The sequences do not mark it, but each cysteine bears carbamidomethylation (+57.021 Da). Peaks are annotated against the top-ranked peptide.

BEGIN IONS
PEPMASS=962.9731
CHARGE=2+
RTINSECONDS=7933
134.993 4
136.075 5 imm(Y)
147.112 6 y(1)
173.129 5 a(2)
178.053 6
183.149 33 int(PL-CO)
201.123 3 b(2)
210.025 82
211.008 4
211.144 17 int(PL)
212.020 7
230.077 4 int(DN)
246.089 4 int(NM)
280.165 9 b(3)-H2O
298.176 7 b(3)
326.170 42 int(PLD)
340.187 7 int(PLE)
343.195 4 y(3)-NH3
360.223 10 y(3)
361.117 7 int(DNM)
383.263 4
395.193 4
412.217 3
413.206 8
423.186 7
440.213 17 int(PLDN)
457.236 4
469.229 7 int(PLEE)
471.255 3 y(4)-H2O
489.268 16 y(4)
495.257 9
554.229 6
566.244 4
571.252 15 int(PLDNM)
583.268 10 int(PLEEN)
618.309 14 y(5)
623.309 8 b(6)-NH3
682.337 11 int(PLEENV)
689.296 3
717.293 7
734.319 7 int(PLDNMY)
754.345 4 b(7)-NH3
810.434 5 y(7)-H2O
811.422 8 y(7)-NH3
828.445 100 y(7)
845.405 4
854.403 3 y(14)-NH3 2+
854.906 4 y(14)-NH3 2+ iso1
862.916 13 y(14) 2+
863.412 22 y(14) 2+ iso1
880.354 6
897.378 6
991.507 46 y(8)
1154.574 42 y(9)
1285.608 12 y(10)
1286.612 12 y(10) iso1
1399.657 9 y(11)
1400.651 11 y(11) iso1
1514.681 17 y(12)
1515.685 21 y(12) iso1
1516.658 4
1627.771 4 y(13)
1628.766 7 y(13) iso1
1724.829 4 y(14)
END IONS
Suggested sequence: LSPLDNMYYPLEENVK
Confidence: very strong, 99%
Modified residues: none | Monoisotopic mass: 1923.9288 Da | Precursor error: +1.5 ppm | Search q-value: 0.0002 | Residues whose order the peaks leave open: L1-S2, P10-L11, N14-V15

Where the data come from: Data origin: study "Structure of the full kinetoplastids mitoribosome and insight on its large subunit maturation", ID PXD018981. Organisms in this study: Leishmania tarentolae and Trypanosoma cruzi cruzi. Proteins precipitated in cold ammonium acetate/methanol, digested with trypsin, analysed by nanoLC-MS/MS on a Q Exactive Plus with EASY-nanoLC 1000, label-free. Digested with trypsin.